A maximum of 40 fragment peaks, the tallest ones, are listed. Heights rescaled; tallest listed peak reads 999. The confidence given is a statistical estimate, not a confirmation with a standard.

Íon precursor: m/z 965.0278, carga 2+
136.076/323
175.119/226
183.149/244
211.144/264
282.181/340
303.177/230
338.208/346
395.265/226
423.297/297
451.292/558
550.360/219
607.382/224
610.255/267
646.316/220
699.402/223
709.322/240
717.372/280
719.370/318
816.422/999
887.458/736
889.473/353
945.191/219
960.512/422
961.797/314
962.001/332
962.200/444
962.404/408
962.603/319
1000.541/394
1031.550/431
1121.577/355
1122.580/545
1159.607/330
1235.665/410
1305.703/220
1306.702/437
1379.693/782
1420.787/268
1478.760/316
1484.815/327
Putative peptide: [Gln->pyro-Glu]-QILIVGYQAAAVESSLAGR, probability 99%
PTMs: cyclisation to pyroglutamate on the N-terminus; Calculated mass: 1928.0367 Da; Matched intensity: 37%; Bonds covered: 11 of 18; Protein match: Bifunctional protein GlmU (glmU, Q55504); Precursor neutral mass: 1928.041 Da
What each peak is:
136.076: imm(Y)
175.119: y1
303.177: y3
338.208: b3
423.297: a4
451.292: b4
550.360: b5
607.382: b6
719.370: y7
889.473: y9
960.512: y10
1031.550: y11
1159.607: y12
1379.693: y14
1478.760: y15

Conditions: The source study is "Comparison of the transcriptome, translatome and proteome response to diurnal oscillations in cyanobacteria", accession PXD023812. This one is from Synechocystis sp. PCC 6803 substr. GT-I. Sample conditions: strain: PCC 6803 substrain GT-I; material: cells; medium: BG-11; setting: turbidostat photobioreactor, artificial day-night light regime, 7% CO2. The enzyme used for digestion was trypsin. Recorded with HCD fragmentation (instrument: Q Exactive HF).